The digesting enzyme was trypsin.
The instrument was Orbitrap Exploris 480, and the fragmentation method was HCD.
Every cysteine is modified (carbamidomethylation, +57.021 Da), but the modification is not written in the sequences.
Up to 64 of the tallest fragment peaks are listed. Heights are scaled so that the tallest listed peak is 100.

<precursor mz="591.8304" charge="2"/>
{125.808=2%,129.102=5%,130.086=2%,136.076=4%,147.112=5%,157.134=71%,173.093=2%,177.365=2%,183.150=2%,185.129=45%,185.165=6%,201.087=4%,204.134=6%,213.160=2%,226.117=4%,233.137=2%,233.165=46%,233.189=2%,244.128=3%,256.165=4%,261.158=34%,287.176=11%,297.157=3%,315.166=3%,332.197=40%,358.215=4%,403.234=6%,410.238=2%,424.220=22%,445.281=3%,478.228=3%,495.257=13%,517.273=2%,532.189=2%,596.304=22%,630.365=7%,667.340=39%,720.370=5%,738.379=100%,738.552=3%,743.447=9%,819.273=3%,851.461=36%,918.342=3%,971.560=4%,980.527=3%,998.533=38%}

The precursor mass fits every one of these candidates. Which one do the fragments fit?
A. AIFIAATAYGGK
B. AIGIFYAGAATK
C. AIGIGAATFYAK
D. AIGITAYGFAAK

A fits best.

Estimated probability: 0.99
Annotation: y1-H2O at 129.102, y1-NH3 at 130.086, imm. Y at 136.076, y1 at 147.112, a2 at 157.134, internal-AT at 173.093, b2 at 185.129, y2 at 204.134, y3-NH3 at 244.128, internal-IAA at 256.165, y3 at 261.158, internal-AATA at 315.166, b3 at 332.197, internal-FIAA at 403.234, y4 at 424.220, b4 at 445.281, y5-NH3 at 478.228, y5 at 495.257, y6 at 596.304, y7 at 667.340, y8-H2O at 720.370, y8 at 738.379, y9 at 851.461, y10-H2O at 980.527, y10 at 998.533